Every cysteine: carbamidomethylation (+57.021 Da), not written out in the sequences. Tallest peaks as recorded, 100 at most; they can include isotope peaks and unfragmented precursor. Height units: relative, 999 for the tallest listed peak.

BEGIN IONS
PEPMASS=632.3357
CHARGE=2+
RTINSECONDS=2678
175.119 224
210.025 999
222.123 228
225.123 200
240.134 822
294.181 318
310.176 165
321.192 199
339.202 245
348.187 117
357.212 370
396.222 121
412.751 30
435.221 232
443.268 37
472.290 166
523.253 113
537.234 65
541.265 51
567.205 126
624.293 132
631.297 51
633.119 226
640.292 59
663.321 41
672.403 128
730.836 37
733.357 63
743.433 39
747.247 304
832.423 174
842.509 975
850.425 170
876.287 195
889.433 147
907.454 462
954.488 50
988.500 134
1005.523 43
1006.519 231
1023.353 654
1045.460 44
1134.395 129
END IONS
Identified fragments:
mz,ion
240.134,b(2)-H2O
907.454,y(8)
357.212,b(3)
294.181,y(2)
339.202,b(3)-H2O
1006.519,y(9)
832.423,y(7)-H2O
850.425,y(7)
889.433,y(8)-H2O
988.500,y(9)-H2O
624.293,y(5)
396.222,b(4)-H2O
523.253,y(4)
Candidates:
* EKVGP[Oxidation]LTNDFK [about even]
Precursor neutral mass: 1262.657 Da

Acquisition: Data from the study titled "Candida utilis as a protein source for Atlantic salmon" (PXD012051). Organism: Salmo salar. Experimental condition: material: blood plasma. Protease used: trypsin. Instrument for these spectra: Q Exactive.